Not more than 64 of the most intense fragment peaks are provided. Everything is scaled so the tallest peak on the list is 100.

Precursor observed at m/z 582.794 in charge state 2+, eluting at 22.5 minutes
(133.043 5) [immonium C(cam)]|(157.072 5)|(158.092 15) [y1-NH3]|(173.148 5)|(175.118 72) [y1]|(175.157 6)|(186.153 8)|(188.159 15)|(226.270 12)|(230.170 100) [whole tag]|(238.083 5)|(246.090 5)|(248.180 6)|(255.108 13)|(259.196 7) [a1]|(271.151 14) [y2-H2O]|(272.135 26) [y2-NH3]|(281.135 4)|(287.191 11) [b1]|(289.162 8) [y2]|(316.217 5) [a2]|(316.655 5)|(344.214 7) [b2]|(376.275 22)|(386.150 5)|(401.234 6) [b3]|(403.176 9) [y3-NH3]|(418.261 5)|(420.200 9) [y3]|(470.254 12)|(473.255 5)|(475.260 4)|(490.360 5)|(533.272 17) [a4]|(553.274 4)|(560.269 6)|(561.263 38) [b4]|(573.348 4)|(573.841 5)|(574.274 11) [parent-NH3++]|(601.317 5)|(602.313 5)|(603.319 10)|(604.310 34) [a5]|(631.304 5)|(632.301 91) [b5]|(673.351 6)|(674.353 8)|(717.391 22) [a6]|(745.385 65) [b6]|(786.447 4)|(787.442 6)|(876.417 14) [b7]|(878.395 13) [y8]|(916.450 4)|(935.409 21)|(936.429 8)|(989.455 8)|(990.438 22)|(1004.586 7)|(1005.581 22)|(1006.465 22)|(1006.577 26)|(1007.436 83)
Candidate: [TMT6plex]-GGGC[Carbamidomethyl]ALMNR, very high
Elemental formula: C43[13C]4H82N15[15N]O14S2; Monoisotopic mass: 1163.5742 Da; Explained intensity: 58%; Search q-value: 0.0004; Species: Homo sapiens; Stretches of unproven order: none

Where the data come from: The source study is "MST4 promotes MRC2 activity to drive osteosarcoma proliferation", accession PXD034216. In terms of species, the sample is from Homo sapiens. Conditions of this sample: strain: SaOS-2; material: osteosarcoma cells; tmt mix: MST4 overexpression and empty vector control, three replicates each. The sample was digested using trypsin. Mass spectrometer Orbitrap Fusion, fragmentation HCD.